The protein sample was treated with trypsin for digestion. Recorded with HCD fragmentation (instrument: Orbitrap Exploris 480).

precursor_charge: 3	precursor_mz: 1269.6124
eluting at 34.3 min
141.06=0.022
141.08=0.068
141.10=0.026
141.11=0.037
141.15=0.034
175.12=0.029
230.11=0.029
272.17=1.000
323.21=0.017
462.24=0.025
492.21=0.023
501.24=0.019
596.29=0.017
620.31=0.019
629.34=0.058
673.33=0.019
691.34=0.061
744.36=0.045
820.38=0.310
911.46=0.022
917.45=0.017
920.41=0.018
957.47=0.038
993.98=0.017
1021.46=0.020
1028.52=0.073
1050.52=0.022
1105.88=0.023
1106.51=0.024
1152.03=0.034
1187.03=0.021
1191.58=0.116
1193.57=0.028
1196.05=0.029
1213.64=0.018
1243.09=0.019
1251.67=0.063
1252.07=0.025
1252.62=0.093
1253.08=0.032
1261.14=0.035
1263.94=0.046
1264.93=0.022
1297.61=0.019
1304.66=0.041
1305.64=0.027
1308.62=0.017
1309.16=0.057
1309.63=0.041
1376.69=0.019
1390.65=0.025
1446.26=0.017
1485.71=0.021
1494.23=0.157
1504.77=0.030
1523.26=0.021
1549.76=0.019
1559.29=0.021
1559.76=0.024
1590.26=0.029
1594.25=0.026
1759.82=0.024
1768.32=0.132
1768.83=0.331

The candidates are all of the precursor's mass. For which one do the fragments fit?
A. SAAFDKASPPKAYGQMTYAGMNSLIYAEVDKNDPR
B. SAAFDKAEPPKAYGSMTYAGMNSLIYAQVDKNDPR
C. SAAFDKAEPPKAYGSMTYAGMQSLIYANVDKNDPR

C fits best. b and y ions with a match: 11 for A, 18 for B and 27 for C.

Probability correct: 99%
Peak identities: 175.12 y1; 272.17 y2; 501.24 y4; 629.34 y5; 744.36 y6; 957.47 y8; 1028.52 y9; 1191.58 y10; 596.29 y10++; 1304.66 y11; 1504.77 y13; 1297.61 y23++; 1494.23 y27++; 1594.25 y29++; 230.11 b3; 492.21 b5; 620.31 b6; 691.34 b7; 820.38 b8; 917.45 b9; 1213.64 b12; 1376.69 b13; 993.98 b19++; 1152.03 b22++; 1252.07 b24++; 1308.62 b25++; 1768.32 b33++; 1485.71 y27-NH3++; 1549.76 y28-H2O++; 673.33 b7-H2O; 1187.03 b23-NH3++; 1243.09 b24-H2O++; 1523.26 b29-H2O++; 1759.82 b33-NH3++; 1263.94 p-NH3+++; 323.21 int. PPK; 462.24 int. AFDK; 1768.83 b33++ 13C